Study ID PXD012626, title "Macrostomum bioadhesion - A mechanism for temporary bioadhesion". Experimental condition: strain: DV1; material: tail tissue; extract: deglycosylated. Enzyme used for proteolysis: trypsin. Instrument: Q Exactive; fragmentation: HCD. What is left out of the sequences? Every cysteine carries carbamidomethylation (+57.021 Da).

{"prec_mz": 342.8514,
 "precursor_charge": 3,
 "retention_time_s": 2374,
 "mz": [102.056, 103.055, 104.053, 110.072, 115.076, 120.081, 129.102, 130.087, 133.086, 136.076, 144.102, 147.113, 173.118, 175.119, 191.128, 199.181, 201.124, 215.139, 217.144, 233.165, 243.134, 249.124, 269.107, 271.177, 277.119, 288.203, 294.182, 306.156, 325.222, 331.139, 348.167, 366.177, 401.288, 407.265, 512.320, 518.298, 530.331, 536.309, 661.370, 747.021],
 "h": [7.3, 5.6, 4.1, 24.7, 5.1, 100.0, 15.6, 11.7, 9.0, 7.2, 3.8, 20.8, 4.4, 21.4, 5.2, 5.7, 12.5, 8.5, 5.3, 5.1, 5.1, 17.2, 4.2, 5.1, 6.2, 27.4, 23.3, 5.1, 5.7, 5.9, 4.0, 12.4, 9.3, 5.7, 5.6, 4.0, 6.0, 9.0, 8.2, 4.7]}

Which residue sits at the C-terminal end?
R, that is, arginine.

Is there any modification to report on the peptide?
The answer is no.

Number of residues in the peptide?
Peptide length = 8 residues.

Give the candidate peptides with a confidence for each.
DLHMELLR (prob. 0.99)

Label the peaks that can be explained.
y2 at 288.203, immonium H at 110.072, y1 at 175.119, a2 at 201.124, b3 at 366.177, y3 at 401.288, y5 at 661.370, immonium E at 102.056, y4 at 530.331, y4-H2O at 512.320, y2-NH3 at 271.177, immonium M at 104.053, b3-H2O at 348.167

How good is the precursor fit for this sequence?
By calculation the m/z is 342.8515, which means an error of -0.4 ppm.

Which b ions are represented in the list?
b3.

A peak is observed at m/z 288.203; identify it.
The peak at m/z 288.203 is y2: the last 2 residues (LR), charge 1+.